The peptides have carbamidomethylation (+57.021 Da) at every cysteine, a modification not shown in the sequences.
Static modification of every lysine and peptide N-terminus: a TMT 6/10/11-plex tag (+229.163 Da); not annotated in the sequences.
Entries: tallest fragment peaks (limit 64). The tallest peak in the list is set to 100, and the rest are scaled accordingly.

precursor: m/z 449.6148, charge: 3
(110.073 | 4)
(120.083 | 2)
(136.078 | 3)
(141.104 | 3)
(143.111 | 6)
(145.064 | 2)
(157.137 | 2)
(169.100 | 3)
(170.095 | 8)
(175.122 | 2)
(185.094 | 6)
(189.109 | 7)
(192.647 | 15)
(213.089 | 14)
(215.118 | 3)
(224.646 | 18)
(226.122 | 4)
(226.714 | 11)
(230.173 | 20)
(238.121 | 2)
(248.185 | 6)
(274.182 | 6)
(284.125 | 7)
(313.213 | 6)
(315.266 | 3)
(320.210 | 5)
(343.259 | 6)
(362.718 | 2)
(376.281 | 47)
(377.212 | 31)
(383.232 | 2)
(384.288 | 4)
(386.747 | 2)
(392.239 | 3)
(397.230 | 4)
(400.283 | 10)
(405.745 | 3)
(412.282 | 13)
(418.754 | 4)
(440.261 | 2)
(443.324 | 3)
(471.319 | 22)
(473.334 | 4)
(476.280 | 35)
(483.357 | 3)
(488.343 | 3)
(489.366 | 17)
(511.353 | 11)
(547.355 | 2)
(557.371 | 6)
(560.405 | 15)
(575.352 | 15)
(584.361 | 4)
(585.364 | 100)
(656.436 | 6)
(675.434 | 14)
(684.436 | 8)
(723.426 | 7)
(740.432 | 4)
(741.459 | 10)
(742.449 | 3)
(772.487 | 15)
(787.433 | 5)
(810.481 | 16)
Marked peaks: y1 +K 376.281, y2 +L 489.366, y3 +A 560.405, y4 +D 675.434, y5 +P 772.487, y5^2+ 386.747, b1 +M[+15.9949] 377.212, b2 +V 476.280, b3 +V 575.352, b5 +PD 787.433, b2-CH4SO 412.282, b3-CH4SO 511.353, b5-CH4SO 723.426, a3 547.355, internal PDA 284.125, tag ion 230.173
Candidate sequences:
* M[+15.9949]VVPDALK 99%
Elemental formula: C55[13C]8H109N11[15N]2O16S
Monoisotopic mass: 1345.8045 Da
Mass error: +13.4 ppm
Share of listed intensity explained: 40%
Cleavages seen: 7 of 7
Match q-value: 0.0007
Observed mass: 1345.823 Da
Order not fixed by the main ion series: none

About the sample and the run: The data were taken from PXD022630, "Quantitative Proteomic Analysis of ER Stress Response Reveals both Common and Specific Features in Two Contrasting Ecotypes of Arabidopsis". Source organism: Arabidopsis thaliana. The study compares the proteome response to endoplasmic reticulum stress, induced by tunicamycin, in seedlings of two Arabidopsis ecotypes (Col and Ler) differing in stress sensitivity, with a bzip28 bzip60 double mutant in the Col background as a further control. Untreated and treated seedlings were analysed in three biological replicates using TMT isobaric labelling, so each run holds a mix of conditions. Conditions of this sample: material: whole seedlings. Digestion of the proteins employed trypsin. The mass spectrometer used was Q Exactive, with HCD as the fragmentation method.